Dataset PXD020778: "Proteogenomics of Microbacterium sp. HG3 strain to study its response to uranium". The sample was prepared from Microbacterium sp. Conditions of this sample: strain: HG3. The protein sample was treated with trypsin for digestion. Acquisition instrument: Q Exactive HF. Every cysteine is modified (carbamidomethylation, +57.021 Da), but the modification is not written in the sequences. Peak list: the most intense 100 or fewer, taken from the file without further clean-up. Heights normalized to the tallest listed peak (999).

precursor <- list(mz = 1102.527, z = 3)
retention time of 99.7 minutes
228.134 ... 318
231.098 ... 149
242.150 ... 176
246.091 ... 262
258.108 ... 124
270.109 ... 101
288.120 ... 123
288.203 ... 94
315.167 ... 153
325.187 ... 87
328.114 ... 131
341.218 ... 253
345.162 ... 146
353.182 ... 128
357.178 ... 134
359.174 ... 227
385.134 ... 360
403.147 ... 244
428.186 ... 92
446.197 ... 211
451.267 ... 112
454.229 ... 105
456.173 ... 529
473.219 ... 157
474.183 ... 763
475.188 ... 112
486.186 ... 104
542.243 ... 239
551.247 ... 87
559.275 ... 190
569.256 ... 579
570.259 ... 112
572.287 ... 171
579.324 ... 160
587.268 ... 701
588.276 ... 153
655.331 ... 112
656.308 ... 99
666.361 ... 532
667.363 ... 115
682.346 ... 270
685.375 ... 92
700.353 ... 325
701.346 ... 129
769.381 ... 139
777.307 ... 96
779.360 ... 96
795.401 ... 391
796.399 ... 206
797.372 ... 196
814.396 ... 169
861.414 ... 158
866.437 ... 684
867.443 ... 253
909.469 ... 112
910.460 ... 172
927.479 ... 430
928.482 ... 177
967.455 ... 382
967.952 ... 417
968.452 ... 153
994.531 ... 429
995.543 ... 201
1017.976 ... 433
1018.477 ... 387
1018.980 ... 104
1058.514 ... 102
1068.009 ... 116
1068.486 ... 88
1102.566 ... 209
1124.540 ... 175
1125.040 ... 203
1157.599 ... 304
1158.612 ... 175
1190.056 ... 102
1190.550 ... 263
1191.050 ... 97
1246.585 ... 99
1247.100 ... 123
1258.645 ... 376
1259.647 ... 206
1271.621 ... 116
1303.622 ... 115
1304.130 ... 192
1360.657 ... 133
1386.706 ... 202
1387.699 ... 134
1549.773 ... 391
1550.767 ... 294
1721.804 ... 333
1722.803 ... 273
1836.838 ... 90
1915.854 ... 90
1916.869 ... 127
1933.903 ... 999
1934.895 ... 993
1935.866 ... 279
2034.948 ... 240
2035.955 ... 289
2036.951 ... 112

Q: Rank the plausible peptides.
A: DTEGALLNLMNVTPDGDYQTYKAESGAYIR [0.99]

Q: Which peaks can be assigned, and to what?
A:
y2: 288.203
y3: 451.267
y5: 579.324
y6: 666.361
y7: 795.401
y8: 866.437
y9: 994.531
y10: 1157.599
y11: 1258.645
y12: 1386.706
y13: 1549.773
y15: 1721.804
y15^2+: 861.414
y16: 1836.838
y17: 1933.903
y17^2+: 967.455
y18: 2034.948
y18^2+: 1017.976
y20^2+: 1124.540
y21^2+: 1190.056
y22^2+: 1246.585
y23^2+: 1303.622
b4: 403.147
b5: 474.183
b6: 587.268
b7: 700.353
b8: 814.396
b9: 927.479
b10: 1058.514
b12: 1271.621
y17-17: 1916.869
b3-18: 328.114
b4-18: 385.134
b5-18: 456.173
b6-18: 569.256
b7-18: 682.346
b8-17: 797.372
b9-18: 909.469
b9-17: 910.460
a6: 559.275
internal-LN: 228.134
internal-TE: 231.098
internal-GAL: 242.150
internal-MN: 246.091
internal-EGA: 258.108
internal-PDG: 270.109
internal-TEG: 288.120
internal-NVT: 315.167
internal-LLN: 341.218
internal-MNV: 345.162
internal-NLM: 359.174
internal-NLMN: 473.219
b5 13C: 475.188
b6-18 13C: 570.259
b6 13C: 588.276
y6 13C: 667.363
y7 13C: 796.399
y8 13C: 867.443
b9 13C: 928.482
y17^2+ 13C: 967.952
y17^2+ 13C2: 968.452
y9 13C: 995.543
y18^2+ 13C: 1018.477
y18^2+ 13C2: 1018.980
y20^2+ 13C: 1125.040
y10 13C: 1158.612
y21^2+ 13C: 1190.550
y21^2+ 13C2: 1191.050
y11 13C: 1259.647
y23^2+ 13C: 1304.130
y12 13C: 1387.699
y13 13C: 1550.767
y15 13C: 1722.803
y17 13C: 1934.895
y18 13C: 2035.955
y18 13C2: 2036.951

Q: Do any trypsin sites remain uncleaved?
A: 1; cleavage was missed after K22.

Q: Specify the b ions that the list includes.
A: b4, b5, b6, b7, b8, b9, b10 and b12.

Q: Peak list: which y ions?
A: y2, y3, y5, y6, y7, y8, y9, y10, y11, y12, y13, y15, y16, y17, y18, y20, y21, y22 and y23.